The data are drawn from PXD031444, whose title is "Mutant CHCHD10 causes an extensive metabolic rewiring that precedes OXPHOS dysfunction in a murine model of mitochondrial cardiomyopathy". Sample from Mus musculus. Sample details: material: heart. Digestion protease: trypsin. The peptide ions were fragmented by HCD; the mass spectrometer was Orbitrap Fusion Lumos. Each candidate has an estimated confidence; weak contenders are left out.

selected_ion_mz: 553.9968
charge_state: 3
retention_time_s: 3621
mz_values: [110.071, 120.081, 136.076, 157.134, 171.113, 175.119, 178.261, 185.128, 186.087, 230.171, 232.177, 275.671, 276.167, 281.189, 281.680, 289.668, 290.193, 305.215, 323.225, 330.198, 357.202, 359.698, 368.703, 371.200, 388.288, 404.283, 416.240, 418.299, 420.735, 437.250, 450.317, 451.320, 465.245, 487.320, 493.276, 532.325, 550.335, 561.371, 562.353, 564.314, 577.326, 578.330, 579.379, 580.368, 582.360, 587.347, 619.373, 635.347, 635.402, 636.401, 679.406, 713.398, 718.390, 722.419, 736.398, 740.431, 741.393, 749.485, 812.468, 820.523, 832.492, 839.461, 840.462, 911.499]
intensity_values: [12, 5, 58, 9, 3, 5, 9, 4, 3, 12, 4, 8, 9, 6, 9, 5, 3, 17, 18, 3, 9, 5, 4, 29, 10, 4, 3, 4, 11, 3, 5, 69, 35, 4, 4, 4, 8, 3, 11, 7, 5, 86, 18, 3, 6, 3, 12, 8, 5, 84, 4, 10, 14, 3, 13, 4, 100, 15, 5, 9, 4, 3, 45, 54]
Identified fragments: y1 (451.320), y2 (579.379), y2++ (290.193), y3 (636.401), y4 (749.485), y5 (820.523), b1 (465.245), b2 (578.330), b3 (741.393), b4 (840.462), b5 (911.499), y2-H2O (561.371), y2-NH3 (562.353), y2-NH3++ (281.680), y3-NH3 (619.373), a1 (437.250), a2 (550.335), a3 (713.398), a4 (812.468), int AI-CO (157.134), int VA (171.113), int AI (185.128), int GQ (186.087), Imm-Y (136.076), tag ion (305.215)
Best hit: (tmtpro)-C(cam)IYVAIGQK(tmtpro) (prob. 99%)
Modifications: a TMTpro tag on the N-terminus, carbamidomethylation on C1 and a TMTpro tag on K9
Mass error: +0.6 ppm
Intensity explained: 71%
Cleavages seen: 8 of 8
Protein's organism: Mus musculus
Cleavage: one end was not made by the enzyme